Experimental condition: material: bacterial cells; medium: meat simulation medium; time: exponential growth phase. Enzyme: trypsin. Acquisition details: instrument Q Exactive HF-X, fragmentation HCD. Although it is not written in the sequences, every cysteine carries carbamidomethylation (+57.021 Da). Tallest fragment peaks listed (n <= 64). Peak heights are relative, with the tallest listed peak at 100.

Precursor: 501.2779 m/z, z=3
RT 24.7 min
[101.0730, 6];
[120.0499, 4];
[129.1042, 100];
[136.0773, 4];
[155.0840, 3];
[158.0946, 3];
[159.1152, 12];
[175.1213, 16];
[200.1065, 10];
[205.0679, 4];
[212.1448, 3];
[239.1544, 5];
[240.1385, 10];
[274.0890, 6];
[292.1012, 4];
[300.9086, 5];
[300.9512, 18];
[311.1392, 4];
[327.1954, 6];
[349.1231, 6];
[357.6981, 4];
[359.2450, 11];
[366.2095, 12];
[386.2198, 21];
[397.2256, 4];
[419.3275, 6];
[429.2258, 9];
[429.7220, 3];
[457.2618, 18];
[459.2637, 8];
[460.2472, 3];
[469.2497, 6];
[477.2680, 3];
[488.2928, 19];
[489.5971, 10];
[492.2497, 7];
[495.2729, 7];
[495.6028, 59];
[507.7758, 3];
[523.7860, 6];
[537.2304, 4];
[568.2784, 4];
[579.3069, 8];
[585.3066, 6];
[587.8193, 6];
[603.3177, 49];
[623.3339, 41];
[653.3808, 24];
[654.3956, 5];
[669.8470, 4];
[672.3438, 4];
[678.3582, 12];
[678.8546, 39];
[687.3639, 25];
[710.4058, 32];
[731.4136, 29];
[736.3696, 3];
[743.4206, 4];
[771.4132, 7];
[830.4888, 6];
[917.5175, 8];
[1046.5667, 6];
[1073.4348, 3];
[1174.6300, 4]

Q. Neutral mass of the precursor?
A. Using (m/z − 1.00728) × 3, the mass is 1500.812 Da.

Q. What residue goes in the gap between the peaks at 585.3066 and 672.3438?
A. The peaks are 87.0372 apart, matching serine (S) with residue mass 87.0320.

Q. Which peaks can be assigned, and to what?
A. 101.0730 is imm(Q); 158.0946 is y(1)-NH3; 175.1213 is y(1); 200.1065 is internal QA; 239.1544 is b(2)-H2O; 240.1385 is b(2)-NH3; 357.6981 is y(6)-NH3(2+); 359.2450 is y(3); 366.2095 is y(6)(2+); 459.2637 is y(8)(2+); 488.2928 is y(4); 495.2729 is prec-H2O(3+); 495.6028 is prec-NH3(3+); 507.7758 is b(9)(2+); 523.7860 is y(9)(2+); 568.2784 is b(5)-NH3; 579.3069 is y(10)-NH3(2+); 585.3066 is b(5); 587.8193 is y(10)(2+); 603.3177 is y(5); 623.3339 is y(11)(2+); 672.3438 is b(6); 678.3582 is y(12)-H2O(2+); 678.8546 is y(12)-NH3(2+); 687.3639 is y(12)(2+); 731.4136 is y(6); 771.4132 is b(7); 830.4888 is y(7); 917.5175 is y(8); 1046.5667 is y(9); 1174.6300 is y(10)

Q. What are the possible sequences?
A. KQAQESVKDEAIR - confident

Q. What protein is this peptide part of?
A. Small ribosomal subunit protein uS2 (rpsB, A0A1D2K665, Brochothrix thermosphacta), residues 74 to 86.